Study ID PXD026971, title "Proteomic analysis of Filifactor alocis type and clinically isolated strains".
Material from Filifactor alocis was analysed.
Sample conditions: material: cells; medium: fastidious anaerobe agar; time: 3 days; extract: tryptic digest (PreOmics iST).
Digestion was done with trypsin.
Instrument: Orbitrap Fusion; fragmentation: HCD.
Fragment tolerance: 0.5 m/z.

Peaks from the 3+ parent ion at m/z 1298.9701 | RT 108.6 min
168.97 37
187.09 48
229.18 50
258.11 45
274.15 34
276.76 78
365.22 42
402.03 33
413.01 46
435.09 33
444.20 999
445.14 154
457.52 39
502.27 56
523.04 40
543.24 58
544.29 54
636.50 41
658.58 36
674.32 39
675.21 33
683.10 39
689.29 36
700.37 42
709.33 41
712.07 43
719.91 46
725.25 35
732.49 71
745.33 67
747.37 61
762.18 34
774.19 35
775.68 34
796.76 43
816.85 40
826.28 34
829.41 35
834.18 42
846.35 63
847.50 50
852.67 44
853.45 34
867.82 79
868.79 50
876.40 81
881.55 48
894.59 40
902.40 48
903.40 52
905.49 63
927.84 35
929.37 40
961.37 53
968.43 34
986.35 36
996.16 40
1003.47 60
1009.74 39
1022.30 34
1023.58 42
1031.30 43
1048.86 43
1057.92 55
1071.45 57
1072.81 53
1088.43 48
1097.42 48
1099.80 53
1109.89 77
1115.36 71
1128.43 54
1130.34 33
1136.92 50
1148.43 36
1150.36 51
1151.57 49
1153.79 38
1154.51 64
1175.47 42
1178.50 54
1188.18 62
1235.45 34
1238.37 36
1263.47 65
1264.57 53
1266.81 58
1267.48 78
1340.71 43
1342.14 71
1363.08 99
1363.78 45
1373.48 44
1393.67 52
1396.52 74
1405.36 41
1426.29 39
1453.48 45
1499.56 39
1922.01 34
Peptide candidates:
* VKLDGIDYVFIVEASTAVSAFESGEIDYMDSVPAEK (0.90)
Mods: none; Formula: C175H268N38O60S; Theoretical neutral mass: 3893.8809 Da; Precursor error: +2.0 ppm; Matched intensity: 30%; Backbone bonds with an ion: 7 of 35; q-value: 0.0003; Species: Filifactor alocis; Measured neutral mass: 3893.888 Da; Residues the ladder does not order: V1-V9, F10-G24, E25-I26, D27-Y28, D30-S31, P33-K36
Identified fragments: {"444.20": "y4", "445.14": "y4 M+1", "1363.08": "b26-NH3++", "876.40": "y8", "1396.52": "y12", "745.33": "y7", "1154.51": "y10", "1003.47": "b9", "543.24": "y5", "502.27": "b9++", "258.11": "y2-H2O"}